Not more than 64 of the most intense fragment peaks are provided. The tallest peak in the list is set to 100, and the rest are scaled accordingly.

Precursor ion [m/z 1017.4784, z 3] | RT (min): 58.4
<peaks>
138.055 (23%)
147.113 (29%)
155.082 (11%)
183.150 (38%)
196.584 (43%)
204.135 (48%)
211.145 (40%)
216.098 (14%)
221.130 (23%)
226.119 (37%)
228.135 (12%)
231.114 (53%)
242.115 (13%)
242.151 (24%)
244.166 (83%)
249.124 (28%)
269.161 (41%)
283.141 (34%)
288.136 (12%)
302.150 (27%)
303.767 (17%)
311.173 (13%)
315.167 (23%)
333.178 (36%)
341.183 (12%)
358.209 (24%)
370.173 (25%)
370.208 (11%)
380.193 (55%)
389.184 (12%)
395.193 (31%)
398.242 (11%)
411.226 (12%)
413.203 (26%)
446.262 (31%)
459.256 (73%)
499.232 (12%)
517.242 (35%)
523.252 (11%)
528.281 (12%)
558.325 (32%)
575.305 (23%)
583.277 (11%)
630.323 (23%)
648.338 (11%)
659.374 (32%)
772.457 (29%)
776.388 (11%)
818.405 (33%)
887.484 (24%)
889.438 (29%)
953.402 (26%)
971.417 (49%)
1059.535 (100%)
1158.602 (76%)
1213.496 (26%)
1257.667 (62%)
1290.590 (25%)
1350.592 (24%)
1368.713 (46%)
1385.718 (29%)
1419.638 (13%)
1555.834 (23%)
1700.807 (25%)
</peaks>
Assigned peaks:
147.113,y1
204.135,y2
333.178,y3
446.262,y4
575.305,y5
818.405,y7
889.438,y8
1290.590,y12
1419.638,y13
1700.807,y16
971.417,b9
1350.592,b13
315.167,y3-H2O
953.402,b9-H2O
226.119,int APG
283.141,int GPQ
380.193,int PGPQ
411.226,int PLAE
What it could be:
* SPTPIC[Carbamidomethyl]EDAPGPQPLAEGSQEAGWELEGK (prob. 0.90)
Theoretical neutral mass: 3049.3975 Da
Backbone bonds with an ion: 11 of 28
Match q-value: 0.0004
Neutral mass: 3049.413 Da

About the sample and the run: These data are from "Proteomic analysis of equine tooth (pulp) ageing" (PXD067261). The sample is from Equus caballus. Experimental condition: material: dental pulp of cheek tooth; extract: guanidine hydrochloride extract. For digestion, trypsin was used. Instrument of acquisition: Q Exactive HF.